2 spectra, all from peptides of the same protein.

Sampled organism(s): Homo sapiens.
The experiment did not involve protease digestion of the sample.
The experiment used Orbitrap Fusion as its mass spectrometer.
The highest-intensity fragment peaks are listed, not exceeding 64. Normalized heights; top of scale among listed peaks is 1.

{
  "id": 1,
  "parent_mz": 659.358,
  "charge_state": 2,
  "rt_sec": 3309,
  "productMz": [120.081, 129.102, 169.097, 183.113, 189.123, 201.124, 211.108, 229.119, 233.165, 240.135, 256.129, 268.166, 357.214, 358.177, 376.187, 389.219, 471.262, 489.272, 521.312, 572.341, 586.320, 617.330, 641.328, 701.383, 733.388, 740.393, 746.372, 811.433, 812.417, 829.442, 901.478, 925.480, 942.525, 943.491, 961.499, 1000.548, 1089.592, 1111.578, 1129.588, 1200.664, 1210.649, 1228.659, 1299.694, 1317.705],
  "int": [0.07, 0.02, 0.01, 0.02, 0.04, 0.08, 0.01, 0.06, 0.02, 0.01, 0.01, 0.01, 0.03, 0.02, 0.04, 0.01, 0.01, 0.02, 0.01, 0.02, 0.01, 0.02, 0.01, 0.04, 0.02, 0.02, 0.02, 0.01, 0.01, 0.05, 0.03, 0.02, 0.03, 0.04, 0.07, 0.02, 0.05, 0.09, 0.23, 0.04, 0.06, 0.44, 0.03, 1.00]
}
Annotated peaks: 189.123 = y2 +VA, 357.214 = y4 +PA, 572.341 = y6 +KS, 701.383 = y7 +E, 829.442 = y8 +Q, 942.525 = y9 +L, 1089.592 = y10 +F, 229.119 = b2 +EV, 376.187 = b3 +F, 489.272 = b4 +L, 617.330 = b5 +Q, 746.372 = b6 +E, 961.499 = b8 +KS, 1129.588 = b10 +PA, 1228.659 = b11 +V, 811.433 = y8-H2O, 812.417 = y8-NH3, 586.320 = y11-NH3(2+), 211.108 = b2-H2O, 358.177 = b3-H2O, 471.262 = b4-H2O, 943.491 = b8-H2O, 1111.578 = b10-H2O, 1210.649 = b11-H2O, 201.124 = a2, 1200.664 = a11, 1317.705 = precursor, 169.097 = int PA, 256.129 = int SPA, 268.166 = int PAV, 389.219 = int FLQ, 120.081 = imm F
Call: EVFLQEKSPAVA
Match probability: 99%

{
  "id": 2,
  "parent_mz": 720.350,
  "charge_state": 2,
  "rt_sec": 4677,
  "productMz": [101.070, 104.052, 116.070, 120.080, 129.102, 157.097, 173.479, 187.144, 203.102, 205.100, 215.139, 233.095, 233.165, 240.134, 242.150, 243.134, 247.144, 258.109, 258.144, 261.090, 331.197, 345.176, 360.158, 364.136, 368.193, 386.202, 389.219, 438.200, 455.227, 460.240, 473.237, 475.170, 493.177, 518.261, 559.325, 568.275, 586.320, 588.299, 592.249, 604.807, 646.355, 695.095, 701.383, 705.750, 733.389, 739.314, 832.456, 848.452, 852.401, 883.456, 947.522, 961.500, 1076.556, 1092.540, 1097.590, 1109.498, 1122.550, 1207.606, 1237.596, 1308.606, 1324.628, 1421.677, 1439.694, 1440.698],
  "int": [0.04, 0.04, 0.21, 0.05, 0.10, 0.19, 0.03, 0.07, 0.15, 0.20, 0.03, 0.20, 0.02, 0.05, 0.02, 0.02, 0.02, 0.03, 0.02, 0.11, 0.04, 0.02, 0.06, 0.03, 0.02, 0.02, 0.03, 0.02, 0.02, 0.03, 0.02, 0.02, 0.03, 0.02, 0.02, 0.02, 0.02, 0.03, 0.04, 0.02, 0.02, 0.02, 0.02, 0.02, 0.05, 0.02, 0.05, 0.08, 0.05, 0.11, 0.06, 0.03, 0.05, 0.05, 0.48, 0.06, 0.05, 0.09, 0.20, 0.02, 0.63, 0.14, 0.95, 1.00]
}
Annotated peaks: 116.070 = y1 +P, 203.102 = y2 +S, 331.197 = y3 +K, 460.240 = y4 +E, 588.299 = y5 +Q, 701.383 = y6 +L, 848.452 = y7 +F, 947.522 = y8 +V, 1076.556 = y9 +E, 1207.606 = y10 +M, 233.095 = b2 +TM, 364.136 = b3 +M, 493.177 = b4 +E, 592.249 = b5 +V, 739.314 = b6 +F, 852.401 = b7 +L, 1109.498 = b9 +QE, 1237.596 = b10 +K, 1324.628 = b11 +S, 475.170 = b4-H2O, 205.100 = a2, 1439.694 = precursor, 345.176 = int EKS, 360.158 = int MEV, 368.193 = int QEK-H2O, 386.202 = int QEK, 389.219 = int FLQ, 473.237 = int QEKS, 518.261 = int FLQE, 101.070 = imm Q, 104.052 = imm M, 120.080 = imm F, 1440.698 = precursor isotope
Call: TMMEVFLQEKSP
Match probability: 99%

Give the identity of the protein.
Ubiquitin-associated protein 2-like (UBAP2L, Q14157).

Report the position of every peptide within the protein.
TMMEVFLQEKSP (429-440), EVFLQEKSPAVA (432-443).

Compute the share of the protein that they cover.
The protein has 1087 residues and they cover 15 of them (1%).